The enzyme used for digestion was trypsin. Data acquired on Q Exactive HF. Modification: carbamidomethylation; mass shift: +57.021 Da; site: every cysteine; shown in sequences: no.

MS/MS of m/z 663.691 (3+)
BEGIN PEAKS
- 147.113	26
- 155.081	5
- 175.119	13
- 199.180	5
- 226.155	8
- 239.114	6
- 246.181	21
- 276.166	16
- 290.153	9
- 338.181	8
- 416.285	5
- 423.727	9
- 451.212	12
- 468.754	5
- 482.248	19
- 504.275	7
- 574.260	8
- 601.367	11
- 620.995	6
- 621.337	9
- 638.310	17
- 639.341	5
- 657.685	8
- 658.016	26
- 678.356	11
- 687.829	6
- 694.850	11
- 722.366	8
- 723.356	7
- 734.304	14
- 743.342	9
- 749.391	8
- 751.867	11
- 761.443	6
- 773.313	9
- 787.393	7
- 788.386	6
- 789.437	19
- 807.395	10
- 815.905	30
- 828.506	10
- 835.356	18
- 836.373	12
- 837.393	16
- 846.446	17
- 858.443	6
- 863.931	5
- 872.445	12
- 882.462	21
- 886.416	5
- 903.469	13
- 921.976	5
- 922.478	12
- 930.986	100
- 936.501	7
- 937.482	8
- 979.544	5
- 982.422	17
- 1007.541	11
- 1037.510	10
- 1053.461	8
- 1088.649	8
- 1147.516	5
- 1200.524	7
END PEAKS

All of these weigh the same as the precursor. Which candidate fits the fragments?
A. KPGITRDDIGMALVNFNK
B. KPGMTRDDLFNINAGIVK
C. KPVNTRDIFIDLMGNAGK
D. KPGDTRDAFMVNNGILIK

(B)

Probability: 0.99
Annotation:
ion	m/z
y1	147.11
int PG	155.08
b2	226.16
y2	246.18
y4	416.29
b8 2+	451.21
y6	601.37
y17 3+	621.00
b11 2+	638.31
parent-H2O 3+	657.69
parent-NH3 3+	658.02
b12 2+	694.85
b13 2+	751.87
b14 2+	787.39
b15-NH3 2+	807.40
b15 2+	815.91
y8	828.51
b16-NH3 2+	863.93
b16 2+	872.45
y16 2+	882.46
b17 2+	921.98
y17-NH3 2+	922.48
y17 2+	930.99
y10	1088.65